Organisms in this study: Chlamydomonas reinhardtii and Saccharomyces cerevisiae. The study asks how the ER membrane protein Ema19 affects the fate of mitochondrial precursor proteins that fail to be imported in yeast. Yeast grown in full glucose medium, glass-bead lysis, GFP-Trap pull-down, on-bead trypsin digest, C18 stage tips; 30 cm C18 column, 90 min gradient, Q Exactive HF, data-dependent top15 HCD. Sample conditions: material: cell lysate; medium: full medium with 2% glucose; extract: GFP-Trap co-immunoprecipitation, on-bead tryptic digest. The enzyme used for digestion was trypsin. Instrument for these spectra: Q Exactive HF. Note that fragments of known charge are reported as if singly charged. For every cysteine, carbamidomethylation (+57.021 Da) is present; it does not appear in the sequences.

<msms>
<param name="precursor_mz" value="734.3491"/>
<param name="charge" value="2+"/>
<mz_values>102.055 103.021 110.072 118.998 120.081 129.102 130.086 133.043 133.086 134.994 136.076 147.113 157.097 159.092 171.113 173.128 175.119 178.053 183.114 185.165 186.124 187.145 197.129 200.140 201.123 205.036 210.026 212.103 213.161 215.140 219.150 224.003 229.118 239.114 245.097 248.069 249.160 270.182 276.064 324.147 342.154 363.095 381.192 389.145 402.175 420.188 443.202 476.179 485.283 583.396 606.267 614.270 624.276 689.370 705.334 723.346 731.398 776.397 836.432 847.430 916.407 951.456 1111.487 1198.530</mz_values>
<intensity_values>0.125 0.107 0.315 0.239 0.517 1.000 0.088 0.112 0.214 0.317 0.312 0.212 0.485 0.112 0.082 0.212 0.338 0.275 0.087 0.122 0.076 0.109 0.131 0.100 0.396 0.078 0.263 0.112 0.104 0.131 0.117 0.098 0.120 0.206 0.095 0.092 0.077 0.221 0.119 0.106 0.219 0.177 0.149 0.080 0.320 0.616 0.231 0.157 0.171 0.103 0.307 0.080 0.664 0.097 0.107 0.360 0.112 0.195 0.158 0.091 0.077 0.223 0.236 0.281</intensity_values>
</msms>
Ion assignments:
420.188	y3 +HTY
624.276	y5 +GF
723.346	y6 +V
836.432	y7 +L
951.456	y8 +D
1111.487	y9 +C
1198.530	y10 +S
157.097	b2 +GV
270.182	b3 +L
402.175	y3-H2O
606.267	y5-H2O
705.334	y6-H2O
129.102	a2
173.128	LS-CO internal
183.114	LS-H2O internal
185.165	VL-CO internal
201.123	LS internal
213.161	VL internal
229.118	DL internal
239.114	HT internal
248.069	SC internal
276.064	CD internal
342.154	GFH internal
363.095	SCD internal
443.202	GFHT internal
476.179	LSCD internal
110.072	Imm-H
120.081	Imm-F
133.043	Imm-C(cam)
136.076	Imm-Y
Best match: GVLSCDLVGFHTY (confidence 99%)
Modified residues: only the fixed ones | Chemical formula: C66H98N16O20S | Calculated mass: 1466.6864 Da | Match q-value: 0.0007 | Organism: Saccharomyces cerevisiae